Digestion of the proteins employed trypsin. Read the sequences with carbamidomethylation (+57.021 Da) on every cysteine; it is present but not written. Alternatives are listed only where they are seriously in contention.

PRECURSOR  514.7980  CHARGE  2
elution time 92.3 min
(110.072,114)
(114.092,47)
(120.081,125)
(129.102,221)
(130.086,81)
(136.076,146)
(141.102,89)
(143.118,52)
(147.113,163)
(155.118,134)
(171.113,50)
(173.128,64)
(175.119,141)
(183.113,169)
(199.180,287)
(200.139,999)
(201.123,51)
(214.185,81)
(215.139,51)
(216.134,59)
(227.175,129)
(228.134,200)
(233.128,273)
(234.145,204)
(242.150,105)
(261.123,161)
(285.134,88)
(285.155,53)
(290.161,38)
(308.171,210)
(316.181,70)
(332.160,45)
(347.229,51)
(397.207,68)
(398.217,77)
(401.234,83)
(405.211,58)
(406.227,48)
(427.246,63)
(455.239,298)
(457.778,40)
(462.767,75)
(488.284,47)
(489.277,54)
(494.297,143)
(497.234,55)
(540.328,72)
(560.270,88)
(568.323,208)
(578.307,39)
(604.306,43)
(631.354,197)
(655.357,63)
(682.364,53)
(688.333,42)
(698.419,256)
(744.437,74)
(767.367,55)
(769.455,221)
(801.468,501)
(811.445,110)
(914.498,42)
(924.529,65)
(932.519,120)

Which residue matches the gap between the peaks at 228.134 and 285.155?
It works out to 57.021, which fits glycine (G) (residue mass 57.021).

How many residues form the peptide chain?
9 residues long.

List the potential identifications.
#1 NIGLHFISK, 99%

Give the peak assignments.
- imm H, 110.072
- imm F, 120.081
- y1-H2O+, 129.102
- y1-NH3+, 130.086
- y1+, 147.113
- a2+, 200.139
- y2-H2O+, 216.134
- b2+, 228.134
- y2+, 234.145
- b3+, 285.155
- internal GLH, 308.171
- y5++, 316.181
- y3+, 347.229
- internal LHF, 398.217
- y7++, 401.234
- internal GLHF, 455.239
- y8++, 457.778
- y4+, 494.297
- y5+, 631.354
- b6+, 682.364
- y6+, 744.437
- y7+, 801.468

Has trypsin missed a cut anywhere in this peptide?
No.

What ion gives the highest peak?
That peak, m/z 200.139, is a2+: the first 2 residues (NI), charge 1+, minus CO.

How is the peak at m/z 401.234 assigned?
m/z 401.234 represents y7++, namely the last 7 residues (GLHFISK), charge 2+.